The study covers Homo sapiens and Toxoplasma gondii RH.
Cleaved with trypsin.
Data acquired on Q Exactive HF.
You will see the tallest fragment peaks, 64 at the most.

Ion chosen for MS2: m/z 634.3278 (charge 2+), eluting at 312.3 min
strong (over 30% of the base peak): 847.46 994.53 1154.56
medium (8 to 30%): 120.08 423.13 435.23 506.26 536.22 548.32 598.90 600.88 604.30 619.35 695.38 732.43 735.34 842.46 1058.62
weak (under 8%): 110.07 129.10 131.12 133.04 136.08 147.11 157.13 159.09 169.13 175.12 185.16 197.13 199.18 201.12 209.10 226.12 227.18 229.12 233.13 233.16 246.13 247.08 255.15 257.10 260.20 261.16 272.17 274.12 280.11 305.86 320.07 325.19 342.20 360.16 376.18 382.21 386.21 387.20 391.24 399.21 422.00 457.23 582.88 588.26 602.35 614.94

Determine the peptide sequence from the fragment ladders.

Precursor (2+) at m/z 634.3278: neutral mass 1266.641 Da.

y ions: C-terminus first, starting mass water plus a proton (19.018):
y1 147.11: +128.09 = K
y2 260.20: +113.09 = L/I
y3 391.24: +131.04 = M
y4 506.26: +115.02 = D
y5 619.35: +113.09 = L/I
y6 732.43: +113.08 = L/I
y7 847.46: +115.03 = D
y8 994.53: +147.07 = F
y9 1154.56: +160.03 = C(+57.02)
The last y ion falls 113.09 short of MH+, which corresponds to L/I

For the b series, read from the N-terminus and start from a proton (1.007):
b2 274.12: +273.11 = possibly C(+57.02) + L/I, or S + W (order not shown)
b4 536.22: +262.10 = possibly D + F, or M + M (order not shown)

With a calculated mass of 1266.635 Da, IC(cam)FDLLDMLK is the matched peptide. Caveat: nothing in these steps tells L from I.

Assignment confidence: 0.99
Peak identities: 994.53 is y8, 847.46 is y7, 1154.56 is y9, 506.26 is y4, 732.43 is y6, 423.13 is internal-C(cam)FD, 120.08 is imm F, 619.35 is y5, 536.22 is b4, 457.23 is internal-DLLD, 274.12 is b2, 391.24 is y3, 342.20 is internal-DLL, 360.16 is internal-LDM, 260.20 is y2, 246.13 is a2, 129.10 is y1-H2O, 147.11 is y1, 229.12 is internal-DL, 199.18 is internal-LL-CO, 133.04 is imm C(cam), 201.12 is internal-DL-CO, 247.08 is internal-DM, 227.18 is internal-LL